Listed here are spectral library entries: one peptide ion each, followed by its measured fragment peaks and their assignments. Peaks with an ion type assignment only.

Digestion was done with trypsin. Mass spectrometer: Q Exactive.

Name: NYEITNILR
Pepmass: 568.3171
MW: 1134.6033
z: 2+
 m/z (Th) Rel. Int.     label
-----------------------------
  86.1000        54   Imm-L/I
 102.0597        19     Imm-E
 136.0782        58     Imm-Y
 175.1257        28        y1
 250.1253       100        a2
 261.0907        24    b2-NH3
 271.1851        26    y2-NH3
 278.1232        15        b2
 288.2144        32        y2
 329.1893        30   int ITN
 407.1642        21        b3
 442.2724        21  int ITNI
 502.2497        11    b4-H2O
 515.3312        13        y4
 616.3878        69        y5
 729.4769        52        y6
 840.5140        25    y7-H2O
 858.5160        81        y7
Conf.: high